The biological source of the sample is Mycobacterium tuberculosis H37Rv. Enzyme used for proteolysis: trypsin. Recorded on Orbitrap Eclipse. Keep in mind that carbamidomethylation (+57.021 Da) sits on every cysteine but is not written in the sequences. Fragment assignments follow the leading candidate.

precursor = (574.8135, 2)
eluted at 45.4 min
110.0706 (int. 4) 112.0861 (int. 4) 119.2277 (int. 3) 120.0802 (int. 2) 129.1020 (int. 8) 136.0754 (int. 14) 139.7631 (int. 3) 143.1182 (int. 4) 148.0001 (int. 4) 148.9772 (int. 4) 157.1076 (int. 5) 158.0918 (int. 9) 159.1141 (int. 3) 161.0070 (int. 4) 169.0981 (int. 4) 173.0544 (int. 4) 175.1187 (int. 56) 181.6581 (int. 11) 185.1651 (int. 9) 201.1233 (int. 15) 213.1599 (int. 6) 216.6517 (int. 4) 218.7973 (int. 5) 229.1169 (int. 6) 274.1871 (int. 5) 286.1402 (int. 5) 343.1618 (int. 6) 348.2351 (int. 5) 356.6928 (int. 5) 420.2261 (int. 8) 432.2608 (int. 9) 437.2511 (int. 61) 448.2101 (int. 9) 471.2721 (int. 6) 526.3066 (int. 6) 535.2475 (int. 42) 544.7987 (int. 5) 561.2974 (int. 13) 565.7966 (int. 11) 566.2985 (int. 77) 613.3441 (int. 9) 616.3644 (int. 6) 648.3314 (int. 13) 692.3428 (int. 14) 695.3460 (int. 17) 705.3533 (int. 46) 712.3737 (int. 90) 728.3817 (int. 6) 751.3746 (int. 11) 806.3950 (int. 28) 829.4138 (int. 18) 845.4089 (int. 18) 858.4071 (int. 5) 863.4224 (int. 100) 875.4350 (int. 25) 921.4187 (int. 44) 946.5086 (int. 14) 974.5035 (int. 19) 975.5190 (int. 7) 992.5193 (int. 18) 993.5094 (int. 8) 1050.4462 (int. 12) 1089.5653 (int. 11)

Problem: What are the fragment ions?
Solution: y1 +R = 175.12, y2 +V = 274.19, y3 +Y = 437.25, y7 = 751.37, y10 +AGL = 992.52, b6 = 526.31, b8 +AD = 712.37, b8 2+ = 356.69, b9 +Y = 875.44, b10 +V = 974.50, y1-H2O = 157.11, y1-NH3 = 158.09, y3-NH3 = 420.23, y4-NH3 = 535.25, b8-NH3 = 695.35, b9-NH3 = 858.41, a10 = 946.51, precursor-NH3 2+ = 566.30, immonium R-NH3 = 112.09, immonium Y = 136.08

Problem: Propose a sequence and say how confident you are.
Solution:
* RAGLGAADYVR [99%]